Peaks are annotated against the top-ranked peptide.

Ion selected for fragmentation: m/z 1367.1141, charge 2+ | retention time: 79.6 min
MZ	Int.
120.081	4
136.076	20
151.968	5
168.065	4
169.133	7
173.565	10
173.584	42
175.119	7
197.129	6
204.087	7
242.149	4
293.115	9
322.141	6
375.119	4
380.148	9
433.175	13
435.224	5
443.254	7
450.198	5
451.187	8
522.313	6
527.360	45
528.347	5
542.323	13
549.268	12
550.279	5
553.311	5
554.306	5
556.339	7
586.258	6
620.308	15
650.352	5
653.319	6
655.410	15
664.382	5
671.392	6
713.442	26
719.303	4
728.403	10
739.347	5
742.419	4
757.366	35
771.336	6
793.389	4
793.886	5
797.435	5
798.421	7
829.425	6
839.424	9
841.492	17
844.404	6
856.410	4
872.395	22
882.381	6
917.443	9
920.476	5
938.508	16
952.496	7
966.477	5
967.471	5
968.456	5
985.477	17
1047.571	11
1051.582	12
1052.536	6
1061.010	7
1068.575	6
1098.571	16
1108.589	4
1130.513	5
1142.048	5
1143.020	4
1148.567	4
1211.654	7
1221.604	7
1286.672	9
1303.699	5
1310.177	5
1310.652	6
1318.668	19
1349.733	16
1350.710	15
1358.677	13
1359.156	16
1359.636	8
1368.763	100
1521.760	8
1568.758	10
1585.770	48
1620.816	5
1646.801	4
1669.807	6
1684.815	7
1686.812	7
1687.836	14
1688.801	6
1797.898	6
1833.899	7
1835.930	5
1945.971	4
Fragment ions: 435.224 = y4 | 549.268 = y5 | 620.308 = y6 | 757.366 = y7 | 872.395 = y8 | 985.477 = y9 | 1098.571 = y10 | 1211.654 = y11 | 1585.770 = y14 | 793.389 = y14^2 | 1686.812 = y15 | 1833.899 = y16 | 917.443 = y16^2 | 1142.048 = y20^2 | 293.115 = b2 | 380.148 = b3 | 451.187 = b4 | 739.347 = y7-H2O | 967.471 = y9-H2O | 968.456 = y9-NH3 | 1568.758 = y14-NH3 | 1669.807 = y15-NH3 | 433.175 = b4-H2O | 882.381 = b8-H2O | 322.141 = int(SAY) | 375.119 = int(PC(+45.99)Q) | 120.081 = imm. F | 136.076 = imm. Y | 793.886 = y14^2 isotope
Rank 1: YESAYGTQFTPC(+45.99)QLLLDHANNSSK
Estimated confidence: near certain
Calculated mass: 2732.2211 Da | Error: -2.7 ppm | Matched intensity: 31% | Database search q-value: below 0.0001 | From protein: Trifunctional enzyme subunit alpha, mitochondrial (Hadha, Q8BMS1) | Position in protein: 736-759 | Species: Mus musculus | Residues whose order the peaks leave open: Y1-E2, Y5-Q8, P11-Q13, N21-K24

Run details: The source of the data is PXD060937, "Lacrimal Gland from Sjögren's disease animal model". Sample source (organism): Mus musculus. The protease used was trypsin. Mass spectrometer: Orbitrap Fusion ETD. Fragmentation method: HCD.